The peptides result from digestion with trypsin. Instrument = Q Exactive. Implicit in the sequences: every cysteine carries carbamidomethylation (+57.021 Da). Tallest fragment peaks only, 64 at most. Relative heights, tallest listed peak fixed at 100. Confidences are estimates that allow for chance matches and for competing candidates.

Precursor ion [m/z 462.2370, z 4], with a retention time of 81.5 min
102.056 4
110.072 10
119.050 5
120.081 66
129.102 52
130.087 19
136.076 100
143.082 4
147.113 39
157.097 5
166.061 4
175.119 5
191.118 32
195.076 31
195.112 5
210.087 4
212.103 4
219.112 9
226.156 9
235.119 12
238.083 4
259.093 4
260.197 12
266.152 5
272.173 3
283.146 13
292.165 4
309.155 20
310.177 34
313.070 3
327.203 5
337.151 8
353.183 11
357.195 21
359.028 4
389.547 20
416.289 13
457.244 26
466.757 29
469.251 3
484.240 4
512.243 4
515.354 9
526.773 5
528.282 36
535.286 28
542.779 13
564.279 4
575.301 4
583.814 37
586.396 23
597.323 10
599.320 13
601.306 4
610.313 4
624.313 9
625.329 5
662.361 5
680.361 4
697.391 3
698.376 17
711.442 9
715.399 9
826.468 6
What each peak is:
- 102.056: E immonium
- 120.081: F immonium
- 129.102: y1-H2O
- 130.087: y1-NH3
- 136.076: Y immonium
- 143.082: int. AA
- 147.113: y1
- 191.118: int. AF-CO
- 219.112: int. AF
- 226.156: b2
- 259.093: int. EE
- 292.165: y2-H2O
- 310.177: y2
- 327.203: a3
- 457.244: y3
- 469.251: b8-H2O²⁺
- 484.240: b4
- 528.282: y4
- 542.779: b9²⁺
- 597.323: b5
- 599.320: y5
- 624.313: b10²⁺
- 680.361: b6-H2O
- 698.376: b6
- 826.468: b7
Leading candidate: KPEEITKEEYAAFYK, 99%
Modifications: none
Calculated mass: 1844.9196 Da
Matched intensity: 56%
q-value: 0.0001
Neutral mass: 1844.919 Da